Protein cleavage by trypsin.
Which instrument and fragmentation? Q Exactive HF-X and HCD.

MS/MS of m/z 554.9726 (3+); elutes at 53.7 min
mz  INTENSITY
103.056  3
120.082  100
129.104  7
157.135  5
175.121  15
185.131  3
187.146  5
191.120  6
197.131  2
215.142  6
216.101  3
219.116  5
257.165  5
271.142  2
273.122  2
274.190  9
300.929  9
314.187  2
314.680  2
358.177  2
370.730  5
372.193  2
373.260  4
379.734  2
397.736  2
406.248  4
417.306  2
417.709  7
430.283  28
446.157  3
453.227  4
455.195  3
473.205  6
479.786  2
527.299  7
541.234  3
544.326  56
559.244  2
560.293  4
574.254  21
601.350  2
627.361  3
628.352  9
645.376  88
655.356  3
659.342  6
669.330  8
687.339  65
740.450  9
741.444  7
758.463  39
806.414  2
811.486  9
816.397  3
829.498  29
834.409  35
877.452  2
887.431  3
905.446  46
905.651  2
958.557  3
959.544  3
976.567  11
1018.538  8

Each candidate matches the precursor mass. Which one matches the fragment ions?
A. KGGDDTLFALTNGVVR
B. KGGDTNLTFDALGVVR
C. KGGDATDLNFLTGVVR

Option A.

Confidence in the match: 99%
Annotation: 120.082: immonium F | 157.135: internal AL-CO | 175.121: y1+ | 185.131: internal AL | 187.146: internal TL-CO | 191.120: internal FA-CO | 197.131: internal TL-H2O | 215.142: internal TL | 216.101: internal TN | 219.116: internal FA | 257.165: y2-NH3+ | 271.142: internal NGV | 273.122: internal TNG | 274.190: y2+ | 314.187: y6-H2O++ | 314.680: y6-NH3++ | 358.177: b4+ | 370.730: y7-H2O++ | 372.193: internal TNGV | 373.260: y3+ | 379.734: y7++ | 406.248: y8-H2O++ | 417.709: b8++ | 430.283: y4+ | 453.227: b9++ | 455.195: b5-H2O+ | 473.205: b5+ | 479.786: y9-H2O++ | 527.299: y5-NH3+ | 544.326: y5+ | 560.293: b11++ | 574.254: b6+ | 627.361: y6-H2O+ | 628.352: y6-NH3+ | 645.376: y6+ | 659.342: a7+ | 669.330: b7-H2O+ | 687.339: b7+ | 740.450: y7-H2O+ | 758.463: y7+ | 806.414: a8+ | 811.486: y8-H2O+ | 816.397: b8-H2O+ | 829.498: y8+ | 834.409: b8+ | 877.452: a9+ | 887.431: b9-H2O+ | 905.446: b9+ | 958.557: y9-H2O+ | 959.544: y9-NH3+ | 976.567: y9+ | 1018.538: b10+